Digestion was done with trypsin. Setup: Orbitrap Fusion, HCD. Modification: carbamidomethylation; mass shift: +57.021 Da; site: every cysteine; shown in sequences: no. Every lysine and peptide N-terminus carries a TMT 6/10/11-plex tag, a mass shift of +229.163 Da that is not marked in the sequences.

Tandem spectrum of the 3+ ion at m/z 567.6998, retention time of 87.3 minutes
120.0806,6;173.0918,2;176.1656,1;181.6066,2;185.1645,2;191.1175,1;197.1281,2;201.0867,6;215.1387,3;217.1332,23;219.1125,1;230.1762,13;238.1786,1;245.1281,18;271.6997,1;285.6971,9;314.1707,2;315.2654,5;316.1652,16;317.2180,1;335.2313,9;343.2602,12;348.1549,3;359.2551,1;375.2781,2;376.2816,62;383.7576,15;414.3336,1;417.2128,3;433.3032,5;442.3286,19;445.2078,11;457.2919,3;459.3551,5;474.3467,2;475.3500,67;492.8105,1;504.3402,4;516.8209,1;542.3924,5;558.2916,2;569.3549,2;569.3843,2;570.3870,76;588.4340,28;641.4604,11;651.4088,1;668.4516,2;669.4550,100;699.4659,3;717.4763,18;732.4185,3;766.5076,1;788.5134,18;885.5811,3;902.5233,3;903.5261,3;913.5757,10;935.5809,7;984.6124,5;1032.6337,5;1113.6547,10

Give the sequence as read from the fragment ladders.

A neutral mass of 1700.078 Da follows from the precursor at m/z 567.6998 with charge 3+.

In the y series, reading runs from the C-terminus and begins at water plus a proton (19.018):
y1 376.2816: +357.2638 = K(+229.16)
y2 475.3500: +99.0684 = V
y3 588.4340: +113.0840 = L/I
y4 717.4763: +129.0423 = E
y5 788.5134: +71.0371 = A
y6 935.5809: +147.0675 = F
y7 1032.6337: +97.0528 = P
Intact peptide (MH+) less the final y ion: 668.45 = an unresolved gap

b ions, from the N-terminus, starting at a proton (1.007):
b1 343.2602: +342.2529 = L/I with the terminal +229.16
b2 442.3286: +99.0684 = V
b3 570.3870: +128.0584 = Q
b4 669.4550: +99.0680 = V
b5 766.5076: +97.0526 = P
b6 913.5757: +147.0681 = F
b7 984.6124: +71.0367 = A
b8 1113.6547: +129.0423 = E
Interval from the last b ion to the full peptide (MH+ less H2O): 569.42 = an unresolved gap

We match the spectrum to IVQVPFAELVK, calculated mass 1700.064 Da. These steps cannot tell L from I.

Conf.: 0.99
Labelled peaks:
mz,ion
120.0806,Imm-F
173.0918,int. AE-CO
191.1175,int. FA-CO
197.1281,int. VP
201.0867,int. AE
217.1332,int. PF-CO
219.1125,int. FA
238.1786,y2 2+
245.1281,int. PF
314.1707,int. AEL
315.2654,a1
316.1652,int. PFA
343.2602,b1
359.2551,y1-NH3
376.2816,y1
414.3336,a2
442.3286,b2
475.3500,y2
516.8209,y7 2+
542.3924,a3
570.3870,b3
588.4340,y3
641.4604,a4
669.4550,b4
699.4659,y4-H2O
717.4763,y4
766.5076,b5
788.5134,y5
885.5811,a6
913.5757,b6
935.5809,y6
984.6124,b7
1032.6337,y7
1113.6547,b8
Apparently also in the isolation window: LPEYLGFFAGK (3+), giving y2 433.3032, y3 504.3402, b3 569.3549, y4 651.4088, b4 732.4185, b6 902.5233